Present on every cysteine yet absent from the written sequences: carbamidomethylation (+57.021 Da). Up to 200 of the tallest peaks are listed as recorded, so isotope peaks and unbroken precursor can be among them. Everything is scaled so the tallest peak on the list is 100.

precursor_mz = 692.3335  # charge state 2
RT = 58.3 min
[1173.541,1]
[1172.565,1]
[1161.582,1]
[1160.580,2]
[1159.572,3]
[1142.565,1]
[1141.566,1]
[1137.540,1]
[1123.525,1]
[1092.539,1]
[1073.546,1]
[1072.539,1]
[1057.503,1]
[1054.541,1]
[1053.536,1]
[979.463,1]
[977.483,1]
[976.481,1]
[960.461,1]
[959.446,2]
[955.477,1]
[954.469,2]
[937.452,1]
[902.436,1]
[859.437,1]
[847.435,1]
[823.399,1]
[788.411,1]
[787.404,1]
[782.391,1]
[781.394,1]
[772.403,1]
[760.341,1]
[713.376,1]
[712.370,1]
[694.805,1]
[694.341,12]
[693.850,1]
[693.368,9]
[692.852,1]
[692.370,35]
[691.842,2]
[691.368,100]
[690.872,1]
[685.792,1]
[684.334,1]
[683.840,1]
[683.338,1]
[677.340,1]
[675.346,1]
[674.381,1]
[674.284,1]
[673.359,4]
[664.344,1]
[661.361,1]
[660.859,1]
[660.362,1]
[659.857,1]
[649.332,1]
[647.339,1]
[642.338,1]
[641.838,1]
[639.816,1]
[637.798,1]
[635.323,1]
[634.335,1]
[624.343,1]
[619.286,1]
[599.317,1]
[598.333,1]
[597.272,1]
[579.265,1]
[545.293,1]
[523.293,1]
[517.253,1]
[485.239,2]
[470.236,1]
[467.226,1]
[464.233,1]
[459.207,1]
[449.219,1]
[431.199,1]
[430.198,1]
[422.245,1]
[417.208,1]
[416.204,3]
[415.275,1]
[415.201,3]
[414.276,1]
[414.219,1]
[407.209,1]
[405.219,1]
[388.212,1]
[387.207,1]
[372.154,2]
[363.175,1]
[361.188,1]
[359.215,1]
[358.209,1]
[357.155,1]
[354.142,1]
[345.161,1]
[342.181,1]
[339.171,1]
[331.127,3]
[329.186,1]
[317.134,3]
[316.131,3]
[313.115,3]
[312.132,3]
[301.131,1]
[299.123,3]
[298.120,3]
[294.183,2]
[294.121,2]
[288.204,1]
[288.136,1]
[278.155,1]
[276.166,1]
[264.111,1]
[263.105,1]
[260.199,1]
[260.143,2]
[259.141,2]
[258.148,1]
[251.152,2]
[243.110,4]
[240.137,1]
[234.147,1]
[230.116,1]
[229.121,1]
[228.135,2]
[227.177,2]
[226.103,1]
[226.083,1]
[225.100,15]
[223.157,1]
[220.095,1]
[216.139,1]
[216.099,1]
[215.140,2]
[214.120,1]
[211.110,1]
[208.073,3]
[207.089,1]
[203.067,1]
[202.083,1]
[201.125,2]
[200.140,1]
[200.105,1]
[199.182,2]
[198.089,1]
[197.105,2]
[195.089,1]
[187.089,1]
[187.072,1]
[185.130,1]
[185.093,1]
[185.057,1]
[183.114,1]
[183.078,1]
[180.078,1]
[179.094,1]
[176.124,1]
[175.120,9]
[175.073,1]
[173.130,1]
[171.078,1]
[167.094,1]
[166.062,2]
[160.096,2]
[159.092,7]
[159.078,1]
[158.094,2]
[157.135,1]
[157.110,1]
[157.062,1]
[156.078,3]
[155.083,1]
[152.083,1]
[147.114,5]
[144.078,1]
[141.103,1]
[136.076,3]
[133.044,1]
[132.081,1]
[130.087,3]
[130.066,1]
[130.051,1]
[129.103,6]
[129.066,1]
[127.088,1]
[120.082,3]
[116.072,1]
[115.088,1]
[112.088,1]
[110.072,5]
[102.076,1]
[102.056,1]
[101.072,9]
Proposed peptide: SHSLGDYTTQFK
Confidence in the match: confident, 99%
Modifications: none
Theoretical neutral mass: 1382.6466 Da
Precursor error: +4.2 ppm
Share of listed intensity explained: 20%
Bonds covered: 10 of 11
Fragment annotation: 101.072 [imm Q]; 102.076 [imm Q 13C]; 110.072 [imm H]; 120.082 [imm F]; 129.103 [y1-H2O]; 130.087 [y1-NH3]; 136.076 [imm Y]; 147.114 [y1]; 197.105 [a2]; 207.089 [b2-H2O]; 225.100 [b2]; 226.103 [b2 13C]; 240.137 [internal SLG-H2O]; 258.148 [internal SLG]; 294.121 [b3-H2O]; 294.183 [y2]; 312.132 [b3]; 405.219 [y3-NH3]; 407.209 [b4-H2O]; 422.245 [y3]; 464.233 [b5-H2O]; 523.293 [y4]; 597.272 [b6]; 619.286 [b11++]; 624.343 [y5]; 639.816 [y11-H2O++]; 683.338 [precursor-H2O++]; 683.840 [precursor-H2O++ 13C]; 760.341 [b7]; 787.404 [y6]; 788.411 [y6 13C]; 902.436 [y7]; 959.446 [y8]; 1072.539 [y9]; 1073.546 [y9 13C]; 1141.566 [y10-H2O]; 1142.565 [y10-H2O 13C]; 1159.572 [y10]; 1160.580 [y10 13C]; 1161.582 [y10 13C2]

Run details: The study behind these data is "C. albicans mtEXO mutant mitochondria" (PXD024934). Species: Candida albicans. Recorded for this sample: material: isolated mitochondria; extract: FASP trypsin digest. The protease here was trypsin. Acquisition: HCD on LTQ Orbitrap Elite.